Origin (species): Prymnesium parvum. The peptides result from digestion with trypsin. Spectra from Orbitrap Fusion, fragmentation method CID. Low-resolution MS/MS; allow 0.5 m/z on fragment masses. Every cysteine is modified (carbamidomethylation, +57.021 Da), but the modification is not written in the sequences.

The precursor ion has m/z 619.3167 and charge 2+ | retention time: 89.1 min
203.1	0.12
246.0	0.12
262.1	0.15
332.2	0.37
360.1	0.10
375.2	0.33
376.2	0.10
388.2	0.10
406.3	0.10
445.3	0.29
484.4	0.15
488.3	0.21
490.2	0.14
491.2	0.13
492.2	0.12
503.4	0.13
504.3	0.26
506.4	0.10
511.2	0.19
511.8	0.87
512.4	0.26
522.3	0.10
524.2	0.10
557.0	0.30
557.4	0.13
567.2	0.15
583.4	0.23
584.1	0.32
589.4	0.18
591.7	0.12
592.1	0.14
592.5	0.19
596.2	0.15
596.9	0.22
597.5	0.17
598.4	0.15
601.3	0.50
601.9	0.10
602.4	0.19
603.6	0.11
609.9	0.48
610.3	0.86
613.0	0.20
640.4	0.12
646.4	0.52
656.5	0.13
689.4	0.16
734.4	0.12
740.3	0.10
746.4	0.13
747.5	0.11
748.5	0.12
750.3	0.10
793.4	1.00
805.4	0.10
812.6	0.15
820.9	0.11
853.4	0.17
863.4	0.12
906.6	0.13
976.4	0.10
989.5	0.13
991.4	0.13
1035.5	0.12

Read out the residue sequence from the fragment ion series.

Precursor (2+) at m/z 619.3167: neutral mass 1236.619 Da.

y ions in order from the C-terminus, measured from water plus a proton (19.018):
y2 262.1: +243.1 = a gap, perhaps D + K/Q, or E + N, or G + W, or R + S
y3 375.2: +113.1 = L/I
y4 488.3: +113.1 = L/I
y5 589.4: +101.1 = T
y6 646.4: +57.0 = G
y7 793.4: +147.0 = F
y8 906.6: +113.2 = L/I
y9 1035.5: +128.9 = E
Last y ion to whole peptide (MH+): 202.1 = a gap, perhaps A + M, or D + S, or T + T

b series, read from the N-terminus, starting from a proton (1.007):
b2 203.1: +202.1 = a gap, perhaps A + M, or D + S, or T + T
b3 332.2: +129.1 = E
b 750.3: +418.1 = an open gap
b 863.4: +113.1 = L/I
Step from the last b ion to MH+ less water: 356.2 = an open gap

Putting the steps together: [202.1]ELFGTLL[243.1]. This is not a full sequence. I and L are not distinguished.

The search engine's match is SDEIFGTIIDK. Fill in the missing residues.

202.1 Da is SD, whose residues add up to 202.059.
243.1 Da is DK, whose residues add up to 243.122.
Whole peptide: calculated 1236.624 Da, measured 1236.619.

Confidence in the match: confident
Marked peaks:
- 203.1: b(2)
- 262.1: y(2)
- 332.2: b(3)
- 375.2: y(3)
- 376.2: y(3) iso1
- 488.3: y(4)
- 589.4: y(5)
- 610.3: prec-H2O++
- 646.4: y(6)
- 750.3: b(7)
- 793.4: y(7)
- 863.4: b(8)
- 906.6: y(8)
- 1035.5: y(9)